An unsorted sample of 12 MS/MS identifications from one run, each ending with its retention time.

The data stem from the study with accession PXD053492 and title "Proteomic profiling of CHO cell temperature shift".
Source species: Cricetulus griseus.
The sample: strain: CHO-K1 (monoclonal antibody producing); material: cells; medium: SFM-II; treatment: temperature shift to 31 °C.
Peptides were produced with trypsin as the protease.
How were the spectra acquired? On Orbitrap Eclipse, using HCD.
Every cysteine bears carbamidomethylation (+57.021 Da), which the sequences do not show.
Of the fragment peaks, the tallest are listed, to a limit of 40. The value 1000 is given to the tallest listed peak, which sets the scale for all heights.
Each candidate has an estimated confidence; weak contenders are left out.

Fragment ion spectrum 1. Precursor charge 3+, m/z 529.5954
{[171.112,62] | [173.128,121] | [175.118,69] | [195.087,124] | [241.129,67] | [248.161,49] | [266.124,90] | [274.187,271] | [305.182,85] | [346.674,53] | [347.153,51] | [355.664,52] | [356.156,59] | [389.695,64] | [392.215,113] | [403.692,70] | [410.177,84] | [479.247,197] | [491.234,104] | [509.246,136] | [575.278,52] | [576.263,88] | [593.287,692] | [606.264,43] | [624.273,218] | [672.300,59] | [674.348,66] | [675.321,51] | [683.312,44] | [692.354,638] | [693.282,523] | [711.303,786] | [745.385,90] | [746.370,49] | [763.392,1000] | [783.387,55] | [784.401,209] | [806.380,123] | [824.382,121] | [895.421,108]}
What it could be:
#1 GHAGSVDSIAVNSSGTK (confidence 99%)
What each peak is:
* 171.11 = internal AV
* 195.09 = b2+
* 248.16 = y2+
* 266.12 = b3+
* 305.18 = y3+
* 347.15 = b8-H2O++
* 356.16 = b8++
* 392.22 = y4+
* 403.69 = b9-H2O++
* 410.18 = b5+
* 479.25 = y5+
* 491.23 = b6-H2O+
* 509.25 = b6+
* 575.28 = y6-H2O+
* 576.26 = y6-NH3+
* 593.29 = y6+
* 606.26 = b7-H2O+
* 624.27 = b7+
* 674.35 = y7-H2O+
* 683.31 = a8+
* 692.35 = y7+
* 711.30 = b8+
* 745.39 = y8-H2O+
* 746.37 = y8-NH3+
* 763.39 = y8+
* 806.38 = b9-H2O+
* 824.38 = b9+
* 895.42 = b10+
tR = 33.7 min

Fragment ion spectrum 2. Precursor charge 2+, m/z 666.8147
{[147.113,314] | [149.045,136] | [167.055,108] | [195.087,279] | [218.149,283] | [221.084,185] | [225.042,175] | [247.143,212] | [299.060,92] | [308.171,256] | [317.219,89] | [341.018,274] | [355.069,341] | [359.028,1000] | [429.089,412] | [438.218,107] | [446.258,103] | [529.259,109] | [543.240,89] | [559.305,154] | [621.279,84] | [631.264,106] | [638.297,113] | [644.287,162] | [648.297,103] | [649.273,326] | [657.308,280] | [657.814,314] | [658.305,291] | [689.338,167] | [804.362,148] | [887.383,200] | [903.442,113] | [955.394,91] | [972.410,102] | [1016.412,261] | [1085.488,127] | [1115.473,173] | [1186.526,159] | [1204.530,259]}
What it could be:
#1 KGDEVDGADEVAK (confidence 99%)
What each peak is:
* 147.11 = y1+
* 218.15 = y2+
* 317.22 = y3+
* 446.26 = y4+
* 529.26 = b5+
* 644.29 = b6+
* 657.81 = precursor-H2O++
* 658.31 = precursor-NH3++
* 689.34 = y7+
* 804.36 = y8+
* 887.38 = b9+
* 903.44 = y9+
* 1016.41 = b10+
* 1115.47 = b11+
* 1186.53 = b12+
* 1204.53 = y12+
tR = 26.5 min

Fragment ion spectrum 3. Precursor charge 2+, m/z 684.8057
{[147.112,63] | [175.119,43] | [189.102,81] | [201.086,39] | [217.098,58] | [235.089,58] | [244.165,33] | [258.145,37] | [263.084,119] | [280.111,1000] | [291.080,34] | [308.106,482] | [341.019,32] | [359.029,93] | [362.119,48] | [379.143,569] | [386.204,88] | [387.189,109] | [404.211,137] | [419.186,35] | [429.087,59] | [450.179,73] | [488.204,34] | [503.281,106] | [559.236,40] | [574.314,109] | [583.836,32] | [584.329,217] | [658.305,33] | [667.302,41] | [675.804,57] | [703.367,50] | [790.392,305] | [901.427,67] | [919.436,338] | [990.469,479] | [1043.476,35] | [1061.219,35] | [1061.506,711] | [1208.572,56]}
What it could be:
#1 CFAAESEAVQEK (confidence 99%)
What each peak is:
* 147.11 = y1+
* 201.09 = internal AE
* 258.15 = y2-H2O+
* 280.11 = a2+
* 308.11 = b2+
* 379.14 = b3+
* 386.20 = y3-H2O+
* 387.19 = y3-NH3+
* 404.21 = y3+
* 450.18 = b4+
* 503.28 = y4+
* 574.31 = y5+
* 675.80 = precursor-H2O++
* 703.37 = y6+
* 790.39 = y7+
* 901.43 = y8-H2O+
* 919.44 = y8+
* 990.47 = y9+
* 1061.51 = y10+
* 1208.57 = y11+
tR = 45.0 min

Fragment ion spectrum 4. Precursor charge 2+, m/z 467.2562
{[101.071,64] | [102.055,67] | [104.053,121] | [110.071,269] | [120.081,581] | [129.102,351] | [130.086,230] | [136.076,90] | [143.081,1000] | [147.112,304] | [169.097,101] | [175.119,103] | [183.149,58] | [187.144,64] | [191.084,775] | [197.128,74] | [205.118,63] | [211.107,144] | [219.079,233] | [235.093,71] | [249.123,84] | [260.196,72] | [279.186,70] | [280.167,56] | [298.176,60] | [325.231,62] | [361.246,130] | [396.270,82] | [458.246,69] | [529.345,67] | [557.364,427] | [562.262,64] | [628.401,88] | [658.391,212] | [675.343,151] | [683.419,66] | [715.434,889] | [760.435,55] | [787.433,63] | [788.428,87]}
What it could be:
#1 SMSAPVTLK (confidence 99%)
What each peak is:
* 104.05 = imm. M
* 129.10 = y1-H2O+
* 130.09 = y1-NH3+
* 147.11 = y1+
* 169.10 = internal AP
* 191.08 = a2+
* 197.13 = internal PV
* 219.08 = b2+
* 260.20 = y2+
* 279.19 = y5++
* 280.17 = internal PVT-H2O
* 298.18 = internal PVT
* 361.25 = y3+
* 557.36 = y5+
* 628.40 = y6+
* 715.43 = y7+
tR = 51.2 min

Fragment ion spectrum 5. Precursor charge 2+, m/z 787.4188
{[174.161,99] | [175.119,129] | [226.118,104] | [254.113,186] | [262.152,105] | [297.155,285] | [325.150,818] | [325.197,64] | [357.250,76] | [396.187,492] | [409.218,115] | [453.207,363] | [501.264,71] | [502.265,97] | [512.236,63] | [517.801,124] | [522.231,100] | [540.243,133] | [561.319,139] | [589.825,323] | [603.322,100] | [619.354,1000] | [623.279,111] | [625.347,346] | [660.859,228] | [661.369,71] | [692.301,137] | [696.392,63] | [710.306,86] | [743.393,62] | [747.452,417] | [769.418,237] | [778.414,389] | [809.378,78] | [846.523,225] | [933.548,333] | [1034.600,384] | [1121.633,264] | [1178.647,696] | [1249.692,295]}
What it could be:
#1 (pyro)-QAAAAGSTSVKPIFSR (confidence 99%)
What each peak is:
* 175.12 = y1+
* 226.12 = a3+
* 254.11 = b3+
* 262.15 = y2+
* 297.16 = a4+
* 325.15 = b4+
* 396.19 = b5+
* 409.22 = y3+
* 453.21 = b6+
* 517.80 = y9++
* 522.23 = b7-H2O+
* 540.24 = b7+
* 561.32 = y10++
* 589.83 = y11++
* 619.35 = y5+
* 623.28 = b8-H2O+
* 625.35 = y12++
* 660.86 = y13++
* 696.39 = y14++
* 710.31 = b9-H2O+
* 747.45 = y6+
* 778.41 = precursor-H2O++
* 809.38 = b10-H2O+
* 846.52 = y7+
* 933.55 = y8+
* 1034.60 = y9+
* 1121.63 = y10+
* 1178.65 = y11+
* 1249.69 = y12+
tR = 68.9 min

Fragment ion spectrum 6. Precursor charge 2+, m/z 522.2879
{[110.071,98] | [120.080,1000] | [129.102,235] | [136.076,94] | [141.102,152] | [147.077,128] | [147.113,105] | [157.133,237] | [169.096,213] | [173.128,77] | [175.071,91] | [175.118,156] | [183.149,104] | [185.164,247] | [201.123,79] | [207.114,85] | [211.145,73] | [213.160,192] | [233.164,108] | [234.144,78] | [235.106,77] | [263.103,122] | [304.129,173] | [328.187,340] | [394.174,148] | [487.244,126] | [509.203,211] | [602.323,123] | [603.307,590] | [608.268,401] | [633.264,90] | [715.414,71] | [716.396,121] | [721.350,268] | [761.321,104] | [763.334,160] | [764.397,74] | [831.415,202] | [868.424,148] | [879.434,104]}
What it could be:
#1 VLDIPGQSSK (confidence 99%)
What each peak is:
* 129.10 = y1-H2O+
* 147.11 = y1+
* 185.16 = a2+
* 213.16 = b2+
* 234.14 = y2+
* 328.19 = b3+
* 603.31 = y6+
* 716.40 = y7+
* 831.42 = y8+
Likely also present: SSFLVDCSK/2 at m/z 521.75, with b2+ 175.07, y3+ 394.17, y4+ 509.20, y5+ 608.27, y6+ 721.35, y7+ 868.42
tR = 52.5 min

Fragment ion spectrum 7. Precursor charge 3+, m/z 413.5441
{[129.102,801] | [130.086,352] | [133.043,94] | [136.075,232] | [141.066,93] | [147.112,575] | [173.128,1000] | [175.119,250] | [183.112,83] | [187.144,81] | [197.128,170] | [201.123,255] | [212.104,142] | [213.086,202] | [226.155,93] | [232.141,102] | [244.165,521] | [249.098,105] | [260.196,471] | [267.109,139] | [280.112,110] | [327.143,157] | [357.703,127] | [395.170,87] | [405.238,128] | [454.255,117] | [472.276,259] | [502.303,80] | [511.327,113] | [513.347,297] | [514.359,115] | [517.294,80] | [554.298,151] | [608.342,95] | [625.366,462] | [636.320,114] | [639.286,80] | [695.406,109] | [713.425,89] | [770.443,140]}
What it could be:
#1 MAEHGLQPDIK (confidence 99%)
What each peak is:
* 129.10 = y1-H2O+
* 130.09 = y1-NH3+
* 147.11 = y1+
* 260.20 = y2+
* 395.17 = internal AEHG
* 454.26 = y8++
* 472.28 = y4+
* 554.30 = y10++
* 639.29 = b6+
* 695.41 = y6-H2O+
* 713.43 = y6+
* 770.44 = y7+
tR = 39.5 min

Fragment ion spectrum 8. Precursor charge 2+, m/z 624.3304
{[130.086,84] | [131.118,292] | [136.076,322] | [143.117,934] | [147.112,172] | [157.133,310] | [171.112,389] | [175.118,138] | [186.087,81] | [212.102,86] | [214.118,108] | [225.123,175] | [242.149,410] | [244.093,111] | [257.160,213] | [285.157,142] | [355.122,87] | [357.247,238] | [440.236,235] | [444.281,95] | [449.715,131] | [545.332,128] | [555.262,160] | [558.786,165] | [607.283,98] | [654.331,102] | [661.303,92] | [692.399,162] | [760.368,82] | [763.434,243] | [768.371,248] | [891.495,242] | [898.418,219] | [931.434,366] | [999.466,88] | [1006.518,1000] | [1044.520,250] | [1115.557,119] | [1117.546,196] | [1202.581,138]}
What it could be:
#1 LQDGAAFTSPLK (confidence 99%)
What each peak is:
* 130.09 = y1-NH3+
* 147.11 = y1+
* 225.12 = b2-NH3+
* 242.15 = b2+
* 244.09 = internal DGA
* 357.25 = y3+
* 444.28 = y4+
* 545.33 = y5+
* 558.79 = y11-H2O++
* 692.40 = y6+
* 763.43 = y7+
* 891.50 = y9+
* 1006.52 = y10+
* 1117.55 = y11-NH3+
Likely also present: ALSDHHVYLEGTLLKPNMVTPGHACTQK/5 at m/z 624.32, with y5+ 607.28, b6+ 661.30, b7+ 760.37, y8+ 898.42, y9+ 999.47
tR = 68.2 min

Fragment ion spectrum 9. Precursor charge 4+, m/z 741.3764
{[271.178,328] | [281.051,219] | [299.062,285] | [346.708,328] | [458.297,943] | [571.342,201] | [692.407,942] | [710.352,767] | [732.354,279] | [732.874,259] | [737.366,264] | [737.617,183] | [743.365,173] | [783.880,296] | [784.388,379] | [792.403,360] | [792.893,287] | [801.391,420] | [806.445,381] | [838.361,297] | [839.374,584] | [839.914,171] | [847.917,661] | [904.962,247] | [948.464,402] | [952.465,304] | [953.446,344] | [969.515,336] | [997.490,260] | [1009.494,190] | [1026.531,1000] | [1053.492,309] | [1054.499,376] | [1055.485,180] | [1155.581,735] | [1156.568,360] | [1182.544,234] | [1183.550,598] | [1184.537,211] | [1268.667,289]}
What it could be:
#1 KVETIDDFKVEDFQIEGYNPHPTIK (confidence 99%)
What each peak is:
* 346.71 = y6++
* 458.30 = y4+
* 571.34 = b5+
* 692.41 = y6+
* 710.35 = b12++
* 783.88 = b13++
* 784.39 = b13++ 13C
* 801.39 = b7+
* 806.45 = y7+
* 847.92 = b14++
* 948.46 = b8+
* 969.52 = y8+
* 997.49 = b17++
* 1026.53 = y9+
* 1155.58 = y10+
* 1268.67 = y11+
tR = 86.7 min

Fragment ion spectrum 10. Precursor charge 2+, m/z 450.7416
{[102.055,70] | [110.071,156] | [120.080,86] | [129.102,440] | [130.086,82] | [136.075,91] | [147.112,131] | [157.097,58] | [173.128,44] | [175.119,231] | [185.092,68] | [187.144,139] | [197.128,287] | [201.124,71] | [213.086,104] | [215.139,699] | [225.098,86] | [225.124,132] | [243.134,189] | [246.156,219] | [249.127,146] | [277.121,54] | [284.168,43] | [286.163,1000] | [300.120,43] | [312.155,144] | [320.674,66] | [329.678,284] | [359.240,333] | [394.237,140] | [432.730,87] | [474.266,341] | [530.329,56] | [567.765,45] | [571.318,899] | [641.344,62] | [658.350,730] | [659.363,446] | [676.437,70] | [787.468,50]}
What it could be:
#1 ELSPDIAR (confidence 99%)
What each peak is:
* 102.06 = a1+
* 157.10 = internal SP-CO
* 173.13 = internal LS-CO
* 175.12 = y1+
* 185.09 = internal SP
* 201.12 = internal LS
* 213.09 = internal PD
* 215.14 = a2+
* 225.12 = b2-H2O+
* 243.13 = b2+
* 246.16 = y2+
* 286.16 = y5++
* 300.12 = internal SPD
* 312.16 = b3-H2O+
* 320.67 = y6-H2O++
* 329.68 = y6++
* 359.24 = y3+
* 474.27 = y4+
* 571.32 = y5+
* 658.35 = y6+
tR = 46.9 min

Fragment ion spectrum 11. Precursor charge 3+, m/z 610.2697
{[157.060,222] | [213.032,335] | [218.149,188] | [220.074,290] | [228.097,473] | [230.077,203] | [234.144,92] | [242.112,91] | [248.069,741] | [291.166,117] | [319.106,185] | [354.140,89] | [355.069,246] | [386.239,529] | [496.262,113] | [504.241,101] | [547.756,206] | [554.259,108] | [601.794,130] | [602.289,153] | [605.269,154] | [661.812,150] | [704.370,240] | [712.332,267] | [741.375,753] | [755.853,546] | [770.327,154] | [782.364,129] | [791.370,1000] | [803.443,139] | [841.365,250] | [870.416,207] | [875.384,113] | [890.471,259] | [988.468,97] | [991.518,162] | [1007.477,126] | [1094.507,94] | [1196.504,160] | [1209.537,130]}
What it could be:
#1 SCASTLDSHEPEEPAAK (confidence 99%)
What each peak is:
* 218.15 = y2+
* 220.07 = a2+
* 248.07 = b2+
* 319.11 = b3+
* 354.14 = internal SHE
* 386.24 = y4+
* 504.24 = y9++
* 547.76 = y10++
* 605.27 = y11++
* 661.81 = y12++
* 712.33 = y13++
* 741.38 = y7+
* 755.85 = y14++
* 782.36 = y15-H2O++
* 791.37 = y15++
* 870.42 = y8+
* 1007.48 = y9+
* 1094.51 = y10+
* 1209.54 = y11+
Likely also present: DNTSVYHISGK/2 at m/z 610.80, with b2+ 230.08, y3+ 291.17, y6+ 704.37, y7+ 803.44, y8+ 890.47, y9+ 991.52
tR = 36.4 min

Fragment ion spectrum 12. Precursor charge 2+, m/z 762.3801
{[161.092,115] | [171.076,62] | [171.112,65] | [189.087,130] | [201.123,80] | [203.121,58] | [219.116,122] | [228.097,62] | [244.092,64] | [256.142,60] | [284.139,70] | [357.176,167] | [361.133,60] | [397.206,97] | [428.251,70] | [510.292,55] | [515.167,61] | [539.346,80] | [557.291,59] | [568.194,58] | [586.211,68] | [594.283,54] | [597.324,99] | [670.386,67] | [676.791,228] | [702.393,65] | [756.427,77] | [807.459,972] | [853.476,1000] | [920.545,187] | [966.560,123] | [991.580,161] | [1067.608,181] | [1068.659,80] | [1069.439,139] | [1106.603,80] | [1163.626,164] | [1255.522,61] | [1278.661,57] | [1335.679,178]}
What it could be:
#1 STGDGDALPLSLSYK (confidence 99%)
What each peak is:
* 161.09 = a2+
* 171.08 = b2-H2O+
* 189.09 = b2+
* 201.12 = internal LS
* 228.10 = b3-H2O+
* 244.09 = internal GDA
* 357.18 = internal GDAL
* 361.13 = b4+
* 397.21 = y3+
* 510.29 = y4+
* 515.17 = b6-H2O+
* 586.21 = b7-H2O+
* 597.32 = y5+
* 807.46 = y7+
* 920.55 = y8+
* 991.58 = y9+
* 1106.60 = y10+
* 1163.63 = y11+
* 1278.66 = y12+
* 1335.68 = y13+
tR = 86.4 min